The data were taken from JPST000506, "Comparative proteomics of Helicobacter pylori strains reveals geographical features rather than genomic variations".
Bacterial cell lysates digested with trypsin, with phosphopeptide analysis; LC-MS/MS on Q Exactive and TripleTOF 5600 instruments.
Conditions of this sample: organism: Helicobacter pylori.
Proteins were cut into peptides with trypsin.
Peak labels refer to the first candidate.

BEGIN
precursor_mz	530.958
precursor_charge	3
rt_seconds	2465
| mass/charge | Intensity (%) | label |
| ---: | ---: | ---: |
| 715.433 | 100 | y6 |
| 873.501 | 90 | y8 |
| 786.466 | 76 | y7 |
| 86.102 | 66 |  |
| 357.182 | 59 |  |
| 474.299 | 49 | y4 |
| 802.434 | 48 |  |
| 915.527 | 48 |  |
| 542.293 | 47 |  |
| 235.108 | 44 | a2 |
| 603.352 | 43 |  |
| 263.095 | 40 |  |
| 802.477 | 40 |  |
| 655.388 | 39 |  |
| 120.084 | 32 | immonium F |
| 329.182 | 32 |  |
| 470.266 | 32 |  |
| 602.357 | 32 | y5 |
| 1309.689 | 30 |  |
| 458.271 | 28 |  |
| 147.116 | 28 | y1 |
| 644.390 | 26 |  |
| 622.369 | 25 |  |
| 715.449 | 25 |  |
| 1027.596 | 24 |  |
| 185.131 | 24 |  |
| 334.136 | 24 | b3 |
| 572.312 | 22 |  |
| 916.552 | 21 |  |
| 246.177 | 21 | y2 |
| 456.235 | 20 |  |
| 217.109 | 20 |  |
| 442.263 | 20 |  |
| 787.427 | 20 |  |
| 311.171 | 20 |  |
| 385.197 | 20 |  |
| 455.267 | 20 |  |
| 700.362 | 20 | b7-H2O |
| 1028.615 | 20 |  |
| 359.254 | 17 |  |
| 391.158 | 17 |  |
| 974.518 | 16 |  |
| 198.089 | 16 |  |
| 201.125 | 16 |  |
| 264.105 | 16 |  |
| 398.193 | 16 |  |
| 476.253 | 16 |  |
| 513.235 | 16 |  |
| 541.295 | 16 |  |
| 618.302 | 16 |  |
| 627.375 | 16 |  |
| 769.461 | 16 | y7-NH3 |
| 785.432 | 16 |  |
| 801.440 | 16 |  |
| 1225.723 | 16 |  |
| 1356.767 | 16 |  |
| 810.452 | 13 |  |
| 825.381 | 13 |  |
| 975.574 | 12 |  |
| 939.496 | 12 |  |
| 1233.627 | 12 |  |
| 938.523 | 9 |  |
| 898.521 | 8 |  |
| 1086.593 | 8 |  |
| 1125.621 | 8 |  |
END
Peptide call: FDAIGLTSALQDLVK
Estimated probability: 99%
Could also be: none close
Explained intensity: 30%
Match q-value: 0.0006
Order taken from the database: F1-A3, I4-T7, D12-L13